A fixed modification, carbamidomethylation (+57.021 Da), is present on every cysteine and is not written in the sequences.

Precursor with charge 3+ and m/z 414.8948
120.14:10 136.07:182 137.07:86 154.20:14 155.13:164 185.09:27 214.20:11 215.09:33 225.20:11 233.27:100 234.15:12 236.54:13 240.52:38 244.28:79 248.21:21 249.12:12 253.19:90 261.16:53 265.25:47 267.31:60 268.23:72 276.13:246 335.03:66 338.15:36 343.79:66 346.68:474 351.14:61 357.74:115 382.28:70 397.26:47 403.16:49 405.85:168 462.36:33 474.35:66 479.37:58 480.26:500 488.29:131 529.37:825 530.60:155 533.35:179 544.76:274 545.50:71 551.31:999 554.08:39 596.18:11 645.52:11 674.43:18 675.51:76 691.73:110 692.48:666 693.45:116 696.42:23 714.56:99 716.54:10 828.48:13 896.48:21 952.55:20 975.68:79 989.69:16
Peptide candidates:
- K[Label:13C(6)15N(2)]VDEAYNFLK[Label:13C(6)15N(2)]: high, 99%
Monoisotopic mass: 1241.6627 Da | Explained intensity: 78% | Bonds covered: 8 of 9 | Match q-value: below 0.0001 | Protein match: Small ribosomal subunit protein uS2 (rpsB, A6QGF6) | Protein's organism: Staphylococcus aureus | Order not fixed by the main ion series: V2-D3
Annotation: F immonium at 120.14; Y immonium at 136.07; y1 at 155.13; y4^2+ at 265.25; b5-18^2+ at 267.31; y2 at 268.23; b5^2+ at 276.13; y5^2+ at 346.68; b3 at 351.14; b6^2+ at 357.74; y6^2+ at 382.28; y3-18 at 397.26; b7-18^2+ at 405.85; b4-18 at 462.36; b8-18^2+ at 479.37; b4 at 480.26; b8^2+ at 488.29; y4 at 529.37; b5-18 at 533.35; b9^2+ or y9-18^2+ at 544.76; b5 at 551.31; y9^2+ at 554.08; y5 at 692.48; y5 isotope at 693.45; b6-18 at 696.42; b7 at 828.48

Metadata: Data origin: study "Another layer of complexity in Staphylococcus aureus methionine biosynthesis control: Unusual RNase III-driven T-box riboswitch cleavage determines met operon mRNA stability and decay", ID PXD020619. Sample source (organism): Staphylococcus aureus subsp. aureus str. Newman. The sample: strain: Newman; material: cells; medium: chemically defined medium without methionine; treatment: methionine addition after methionine deprivation; dose: 10 mM methionine. The proteins underwent trypsin digestion. Fragment masses are of low resolution, good to about 0.5 m/z.